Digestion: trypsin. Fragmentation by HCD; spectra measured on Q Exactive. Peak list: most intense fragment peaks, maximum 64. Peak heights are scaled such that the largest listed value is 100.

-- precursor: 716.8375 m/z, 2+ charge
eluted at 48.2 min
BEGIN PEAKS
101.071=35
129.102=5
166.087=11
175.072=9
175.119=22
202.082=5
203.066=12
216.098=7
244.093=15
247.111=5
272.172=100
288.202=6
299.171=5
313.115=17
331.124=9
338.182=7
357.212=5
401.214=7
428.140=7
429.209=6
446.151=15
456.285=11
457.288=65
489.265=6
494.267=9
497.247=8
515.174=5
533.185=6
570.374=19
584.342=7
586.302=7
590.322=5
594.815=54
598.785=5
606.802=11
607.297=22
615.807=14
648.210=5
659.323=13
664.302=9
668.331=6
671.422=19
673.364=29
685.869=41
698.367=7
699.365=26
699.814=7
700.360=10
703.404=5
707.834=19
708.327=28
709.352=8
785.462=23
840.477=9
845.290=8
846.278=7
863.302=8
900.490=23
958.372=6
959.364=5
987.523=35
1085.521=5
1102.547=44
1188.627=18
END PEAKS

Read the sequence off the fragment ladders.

Neutral precursor mass: 1431.660 Da, from m/z 716.8375 at charge 2+.

Reading from the C-terminal end, the y series starts at water plus a proton (19.018):
y1 175.119: +156.101 = R
y2 272.172: +97.053 = P
y3 457.288: +185.116 = K(+57.02)
y4 570.374: +113.086 = L/I
y5 671.422: +101.048 = T
y6 785.462: +114.040 = N
y7 900.490: +115.028 = D
y8 987.523: +87.033 = S
y9 1102.547: +115.024 = D
Step from the last y ion to MH+: 330.12 = unidentified residues

Take a proton (1.007) as the start and read the b series from the N-terminus:
b2 203.066: +202.059 = a gap consistent with A + M, or D + S
b3 331.124: +128.058 = Q
b4 446.151: +115.027 = D
b5 533.185: +87.034 = S
b6 648.210: +115.025 = D
b8 863.302: +215.092 = a gap consistent with N + T, or Q + S

What the steps support is [202.059]QDSDNTLK[Carbamidomethyl]PR; they leave the rest open. Each L may be isoleucine.

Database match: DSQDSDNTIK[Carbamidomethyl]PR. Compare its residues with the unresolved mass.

202.059 Da is DS, whose residues add up to 202.059.
The peptide's calculated mass is 1431.659 Da.

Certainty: strong, 90%
What each peak is: y1 at 175.119; y2 at 272.172; y3 at 457.288; y4 at 570.374; y5 at 671.422; y6 at 785.462; y7 at 900.490; y8 at 987.523; y8++ at 494.267; y9 at 1102.547; y10++ at 615.807; y11++ at 659.323; b2 at 203.066; b3 at 331.124; b4 at 446.151; b5 at 533.185; b6 at 648.210; b8 at 863.302; y9-NH3 at 1085.521; y10-H2O++ at 606.802; y10-NH3++ at 607.297; b3-H2O at 313.115; b4-H2O at 428.140; b5-H2O at 515.174; b8-H2O at 845.290; b8-NH3 at 846.278; b9-H2O at 958.372; b9-NH3 at 959.364; a2 at 175.072; p-H2O++ at 707.834; p-NH3++ at 708.327; internal SQ at 216.098; internal QD at 244.093; imm Q at 101.071